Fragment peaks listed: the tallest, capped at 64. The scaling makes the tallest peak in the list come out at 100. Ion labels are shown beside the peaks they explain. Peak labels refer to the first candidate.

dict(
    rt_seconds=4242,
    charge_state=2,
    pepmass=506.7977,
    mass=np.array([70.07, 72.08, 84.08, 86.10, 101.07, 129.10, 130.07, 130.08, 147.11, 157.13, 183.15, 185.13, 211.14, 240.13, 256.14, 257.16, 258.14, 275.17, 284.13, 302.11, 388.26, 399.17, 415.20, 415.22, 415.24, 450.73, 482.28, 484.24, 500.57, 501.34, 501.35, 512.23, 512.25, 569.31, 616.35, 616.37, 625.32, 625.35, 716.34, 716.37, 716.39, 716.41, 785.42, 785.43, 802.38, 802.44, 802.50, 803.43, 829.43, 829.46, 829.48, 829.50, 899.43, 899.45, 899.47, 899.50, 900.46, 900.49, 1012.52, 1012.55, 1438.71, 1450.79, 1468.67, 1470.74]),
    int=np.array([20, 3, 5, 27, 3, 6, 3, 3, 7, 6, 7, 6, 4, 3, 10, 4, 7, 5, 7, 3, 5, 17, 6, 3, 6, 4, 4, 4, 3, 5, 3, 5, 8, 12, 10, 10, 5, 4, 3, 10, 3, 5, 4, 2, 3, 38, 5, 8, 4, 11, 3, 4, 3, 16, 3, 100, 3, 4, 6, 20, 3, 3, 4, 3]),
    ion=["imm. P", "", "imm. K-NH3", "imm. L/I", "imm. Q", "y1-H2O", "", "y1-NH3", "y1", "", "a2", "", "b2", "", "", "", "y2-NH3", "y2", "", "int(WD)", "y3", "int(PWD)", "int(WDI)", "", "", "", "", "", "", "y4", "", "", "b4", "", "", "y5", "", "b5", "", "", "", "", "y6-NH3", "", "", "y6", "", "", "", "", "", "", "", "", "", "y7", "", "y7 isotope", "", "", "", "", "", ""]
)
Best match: IPWDILQK, probability 99%
Modified residues: none; Theoretical neutral mass: 1011.5753 Da; Precursor error: +5.5 ppm; Source protein: GMP synthase [glutamine-hydrolyzing] (guaA, A5VLY3); Position in protein: 480-487; Organism: Limosilactobacillus reuteri; Precursor neutral mass: 1011.581 Da; Order not shown by the fragments: none

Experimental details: Conditions of this sample: organism: Lactobacillus reuteri; strain: ATCC 23272; material: cell pellet; time: 60 h growth; medium: MRS broth, anaerobic. The proteins underwent trypsin digestion. The spectra were recorded on TripleTOF 5600.